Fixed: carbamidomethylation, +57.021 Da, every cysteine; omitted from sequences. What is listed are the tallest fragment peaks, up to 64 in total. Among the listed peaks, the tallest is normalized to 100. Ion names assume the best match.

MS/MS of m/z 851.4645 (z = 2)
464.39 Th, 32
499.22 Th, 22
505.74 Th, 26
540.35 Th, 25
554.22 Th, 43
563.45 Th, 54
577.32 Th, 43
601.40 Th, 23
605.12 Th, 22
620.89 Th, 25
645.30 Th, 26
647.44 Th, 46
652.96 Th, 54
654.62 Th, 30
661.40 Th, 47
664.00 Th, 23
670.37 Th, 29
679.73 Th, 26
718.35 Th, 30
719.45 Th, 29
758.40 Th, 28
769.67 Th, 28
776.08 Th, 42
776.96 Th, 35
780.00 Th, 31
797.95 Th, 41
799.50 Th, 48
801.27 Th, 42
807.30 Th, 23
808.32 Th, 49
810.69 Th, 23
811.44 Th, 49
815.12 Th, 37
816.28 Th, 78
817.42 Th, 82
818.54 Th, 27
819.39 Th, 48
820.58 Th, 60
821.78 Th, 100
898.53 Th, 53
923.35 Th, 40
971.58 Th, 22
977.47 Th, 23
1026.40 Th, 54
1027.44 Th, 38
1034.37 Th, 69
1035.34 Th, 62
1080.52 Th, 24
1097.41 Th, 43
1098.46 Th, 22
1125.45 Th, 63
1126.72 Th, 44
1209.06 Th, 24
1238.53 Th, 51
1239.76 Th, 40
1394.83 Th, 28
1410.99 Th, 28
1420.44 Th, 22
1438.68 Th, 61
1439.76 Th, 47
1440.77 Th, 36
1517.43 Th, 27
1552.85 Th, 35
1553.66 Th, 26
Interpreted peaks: 1125.45 b10; 1438.68 b13; 1026.40 b9; 1238.53 b11; 1439.76 b13 iso1; 577.32 y5; 1027.44 b9 iso1; 464.39 y4; 670.37 b12++
ID: SR[Label:13C(6)]SQGCSEQVLTVLK[Label:2H(4)]
Match probability: 99%
Molecular formula: C63[13C]6H118[2H]4N22O25S | Monoisotopic mass: 1700.9125 Da | Error: +1.2 ppm | Bonds covered: 5 of 14 | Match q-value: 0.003 | Protein's organism: Homo sapiens | Precursor neutral mass: 1700.914 Da

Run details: Material from Homo sapiens was analysed. SILAC-labelled (light/medium/heavy) RPE-1 cells lysed in NP40 buffer; GFP nanotrap immunoisolation; pooled beads eluted in LDS buffer; SDS-PAGE separation; LC-MS/MS on LTQ Orbitrap Velos. Sample conditions: strain: RPE-1; material: cell lysate; extract: GFP nanotrap immunoprecipitation; silac channels: GFP (light), GFP-SNX3 (medium), GFP-SNX12 (heavy). Proteins were proteolysed with trypsin. Instrument: LTQ Orbitrap Velos, CID. Fragment tolerance: 0.5 m/z.